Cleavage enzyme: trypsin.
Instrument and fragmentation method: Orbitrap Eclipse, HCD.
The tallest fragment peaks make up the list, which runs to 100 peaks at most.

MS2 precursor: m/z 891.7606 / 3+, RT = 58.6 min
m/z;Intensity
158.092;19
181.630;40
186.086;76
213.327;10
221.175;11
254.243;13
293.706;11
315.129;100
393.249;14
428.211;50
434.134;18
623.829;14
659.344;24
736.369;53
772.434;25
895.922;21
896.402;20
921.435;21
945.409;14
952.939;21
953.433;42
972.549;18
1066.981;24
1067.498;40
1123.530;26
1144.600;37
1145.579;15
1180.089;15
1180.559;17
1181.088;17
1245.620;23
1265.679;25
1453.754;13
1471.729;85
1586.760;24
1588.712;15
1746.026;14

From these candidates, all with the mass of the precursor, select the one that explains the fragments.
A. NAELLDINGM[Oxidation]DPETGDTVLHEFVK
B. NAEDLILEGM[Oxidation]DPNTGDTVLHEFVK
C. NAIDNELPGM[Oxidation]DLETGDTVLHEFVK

NAELLDINGM[Oxidation]DPETGDTVLHEFVK, candidate A.

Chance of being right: 0.99
Peak annotations:
| m/z | ion |
|---|---|
| 158.092 | a2 |
| 186.086 | b2 |
| 315.129 | b3 |
| 393.249 | y3 |
| 428.211 | b4 |
| 434.134 | int. NGM[Oxidation]D |
| 659.344 | y5 |
| 736.369 | y13++ |
| 772.434 | y6 |
| 895.922 | y16++ |
| 952.939 | y17++ |
| 953.433 | y17++ M+1 |
| 972.549 | y8 |
| 1066.981 | y19++ |
| 1067.498 | b20-H2O++ |
| 1123.530 | y20++ |
| 1144.600 | y10 |
| 1180.089 | y21++ |
| 1453.754 | y13-H2O |
| 1471.729 | y13 |
| 1586.760 | y14 |